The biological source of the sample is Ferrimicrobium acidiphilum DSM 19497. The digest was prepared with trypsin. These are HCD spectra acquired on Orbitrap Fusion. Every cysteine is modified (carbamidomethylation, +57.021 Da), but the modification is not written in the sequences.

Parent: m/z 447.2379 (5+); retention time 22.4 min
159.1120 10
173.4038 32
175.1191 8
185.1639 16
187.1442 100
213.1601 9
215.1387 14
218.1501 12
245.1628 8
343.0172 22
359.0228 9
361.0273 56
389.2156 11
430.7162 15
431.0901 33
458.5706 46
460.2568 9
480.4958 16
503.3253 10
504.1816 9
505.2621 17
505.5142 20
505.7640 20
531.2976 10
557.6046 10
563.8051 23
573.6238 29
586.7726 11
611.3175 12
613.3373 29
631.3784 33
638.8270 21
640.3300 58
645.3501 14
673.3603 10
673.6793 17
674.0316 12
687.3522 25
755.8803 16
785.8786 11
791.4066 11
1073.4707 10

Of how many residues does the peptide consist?
The peptide has 22 residues.

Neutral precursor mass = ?
That works out to 2231.153 Da: (m/z − 1.00728) × 5.

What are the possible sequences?
TIVSIHAHPDDEASKGAATIAK 0.99

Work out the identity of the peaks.
mz,ion
185.16,internal IV-28
187.14,a2
213.16,internal IV
215.14,b2
218.15,y2
458.57,y14(3+)
503.33,y5
573.62,y17(3+)
611.32,y18(3+)
631.38,y7
638.83,y13(2+)
640.33,y19(3+)
673.36,y20(3+)
687.35,y14(2+)
755.88,y15(2+)
791.41,y16(2+)